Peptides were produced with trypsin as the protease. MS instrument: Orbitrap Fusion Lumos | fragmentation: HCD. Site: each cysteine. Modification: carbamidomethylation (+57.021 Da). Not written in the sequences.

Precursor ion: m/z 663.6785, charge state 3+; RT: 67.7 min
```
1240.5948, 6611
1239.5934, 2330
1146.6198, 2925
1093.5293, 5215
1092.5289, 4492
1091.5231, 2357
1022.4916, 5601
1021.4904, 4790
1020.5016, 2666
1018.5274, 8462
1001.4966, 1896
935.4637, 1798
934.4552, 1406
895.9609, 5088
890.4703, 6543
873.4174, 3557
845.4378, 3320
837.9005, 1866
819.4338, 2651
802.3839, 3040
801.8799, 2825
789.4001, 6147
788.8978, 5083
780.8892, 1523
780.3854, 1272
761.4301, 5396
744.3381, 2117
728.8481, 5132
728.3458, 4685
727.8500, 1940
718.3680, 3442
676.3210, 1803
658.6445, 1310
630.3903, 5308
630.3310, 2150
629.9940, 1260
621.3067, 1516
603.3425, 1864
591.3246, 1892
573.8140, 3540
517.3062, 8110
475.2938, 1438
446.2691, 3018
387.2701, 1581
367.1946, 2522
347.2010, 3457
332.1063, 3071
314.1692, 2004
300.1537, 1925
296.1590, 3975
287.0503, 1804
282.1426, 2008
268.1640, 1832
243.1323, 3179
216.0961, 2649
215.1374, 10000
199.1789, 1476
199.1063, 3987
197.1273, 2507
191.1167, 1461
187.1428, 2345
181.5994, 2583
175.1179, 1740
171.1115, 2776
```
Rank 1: TPTISDEVKQEMLAVATR
Conf.: 0.99
Not ruled out: none found
Modifications: none
Error: -5.6 ppm
Intensity explained: 56%
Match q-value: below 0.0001
Precursor neutral mass: 1988.014 Da
Residues the ladder does not order: S5-E7, A16-T17
Assignments: 175.12 [y1]; 347.20 [y3]; 446.27 [y4]; 517.31 [y5]; 630.39 [y6]; 761.43 [y7]; 890.47 [y8]; 1018.53 [y9]; 1146.62 [y10]; 573.81 [y10++]; 788.90 [y14++]; 845.44 [y15++]; 895.96 [y16++]; 629.99 [y17+++]; 199.11 [b2]; 300.15 [b3]; 744.34 [b7]; 1001.50 [y9-NH3]; 780.39 [y14-NH3++]; 282.14 [b3-H2O]; 728.35 [b13-NH3++]; 171.11 [a2]; 187.14 [TI-CO internal]; 197.13 [TI-H2O internal]; 215.14 [TI internal]; 332.11 [SDE internal]; 630.33 [y17+++ 13C]; 728.85 [b13-NH3++ 13C]; 780.89 [y14-NH3++ 13C]; 789.40 [y14++ 13C]